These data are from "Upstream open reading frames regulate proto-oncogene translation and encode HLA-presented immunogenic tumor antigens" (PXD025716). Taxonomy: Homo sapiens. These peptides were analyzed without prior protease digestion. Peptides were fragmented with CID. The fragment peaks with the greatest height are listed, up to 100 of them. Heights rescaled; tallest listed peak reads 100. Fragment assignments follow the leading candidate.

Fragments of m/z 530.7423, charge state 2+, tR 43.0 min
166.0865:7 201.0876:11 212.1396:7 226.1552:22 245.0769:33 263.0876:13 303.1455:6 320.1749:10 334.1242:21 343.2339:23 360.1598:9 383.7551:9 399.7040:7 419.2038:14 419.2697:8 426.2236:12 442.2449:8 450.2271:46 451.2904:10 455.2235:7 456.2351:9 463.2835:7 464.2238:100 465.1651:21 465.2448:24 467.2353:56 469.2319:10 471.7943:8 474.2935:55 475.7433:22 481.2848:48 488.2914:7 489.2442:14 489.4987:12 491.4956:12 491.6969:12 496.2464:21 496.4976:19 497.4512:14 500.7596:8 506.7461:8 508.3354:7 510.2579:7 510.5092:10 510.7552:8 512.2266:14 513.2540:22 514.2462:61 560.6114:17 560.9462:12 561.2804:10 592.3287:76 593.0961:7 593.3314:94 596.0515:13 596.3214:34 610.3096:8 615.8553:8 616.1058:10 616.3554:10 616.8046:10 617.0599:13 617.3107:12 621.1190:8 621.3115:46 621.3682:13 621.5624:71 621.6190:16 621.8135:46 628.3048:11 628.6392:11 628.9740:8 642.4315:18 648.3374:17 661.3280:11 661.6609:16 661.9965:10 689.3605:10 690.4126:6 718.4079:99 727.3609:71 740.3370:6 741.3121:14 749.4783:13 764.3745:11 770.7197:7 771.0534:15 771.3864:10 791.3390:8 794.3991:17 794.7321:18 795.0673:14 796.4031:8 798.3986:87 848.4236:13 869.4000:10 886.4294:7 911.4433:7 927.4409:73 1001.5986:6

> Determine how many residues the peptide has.
Its length is 8 residues.

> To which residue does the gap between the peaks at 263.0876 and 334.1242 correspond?
The spacing of 71.0366 matches alanine (A), whose residue mass is 71.0371.

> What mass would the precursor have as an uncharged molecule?
Multiplying (m/z − 1.00728) by 2 gives a neutral mass of 1059.470 Da.

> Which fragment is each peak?
b7^2+ 464.2238
b6 798.3986
b7 927.4409
b5 727.3609
b4 596.3214
y2-H2O 245.0769
y4 465.1651
y3 334.1242
y6 741.3121
y2 263.0876
b2 320.1749
b7-H2O^2+ 455.2235
b6^2+ 399.7040
b2-NH3 303.1455

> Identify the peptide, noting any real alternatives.
YRLYMAED
Probability: 0.99